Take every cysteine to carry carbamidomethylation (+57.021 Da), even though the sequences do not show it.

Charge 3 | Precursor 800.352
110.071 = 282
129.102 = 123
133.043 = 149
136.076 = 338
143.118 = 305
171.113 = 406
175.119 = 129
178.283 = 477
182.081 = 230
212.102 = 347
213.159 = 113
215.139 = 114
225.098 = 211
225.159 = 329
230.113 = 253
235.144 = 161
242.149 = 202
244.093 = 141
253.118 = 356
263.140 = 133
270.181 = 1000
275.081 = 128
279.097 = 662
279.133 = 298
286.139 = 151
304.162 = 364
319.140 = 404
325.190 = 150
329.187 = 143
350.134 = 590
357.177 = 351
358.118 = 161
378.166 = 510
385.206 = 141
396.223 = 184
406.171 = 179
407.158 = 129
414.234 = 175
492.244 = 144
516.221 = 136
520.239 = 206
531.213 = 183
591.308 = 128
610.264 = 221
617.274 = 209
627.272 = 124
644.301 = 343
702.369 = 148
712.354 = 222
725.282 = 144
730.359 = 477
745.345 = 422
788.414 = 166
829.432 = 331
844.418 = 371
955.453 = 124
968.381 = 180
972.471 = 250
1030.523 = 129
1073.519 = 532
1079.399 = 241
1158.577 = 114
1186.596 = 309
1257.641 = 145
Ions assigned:
| m/z | ion |
|---|---|
| 730.359 | b6 |
| 319.140 | y2 |
| 357.177 | b6-NH3++ |
| 136.076 | Imm-Y |
| 829.432 | b7 |
| 110.071 | Imm-H |
| 1079.399 | y9-NH3 |
| 182.081 | y1 |
| 712.354 | b6-H2O |
| 610.264 | y5 |
| 617.274 | b5 |
| 968.381 | y8 |
| 406.171 | y3 |
| 133.043 | Imm-C(cam) |
| 702.369 | a6 |
| 725.282 | y6 |
| 516.221 | b4 |
| 407.158 | int(DGFS) |
Likeliest peptide: KEEETIVCNTVQNEDGFSHY
Posterior probability: 99%
Close rivals: none found
Modified residues: only the fixed ones
Monoisotopic mass: 2398.0383 Da
Explained intensity: 26%
Backbone bonds with an ion: 10 of 19
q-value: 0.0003
From protein: Calsyntenin-3 (CLSTN3, Q9BQT9)
Neutral mass: 2398.034 Da
Specificity: one end was not made by the enzyme

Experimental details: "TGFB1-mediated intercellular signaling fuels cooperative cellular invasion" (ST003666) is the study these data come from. Sample species: Homo sapiens. Sample details: material: conditioned medium; strain: leader subpopulation. The enzyme used for digestion was trypsin. Data were collected with HCD fragmentation on Thermo Orbitrap Fusion Lumos Tribrid.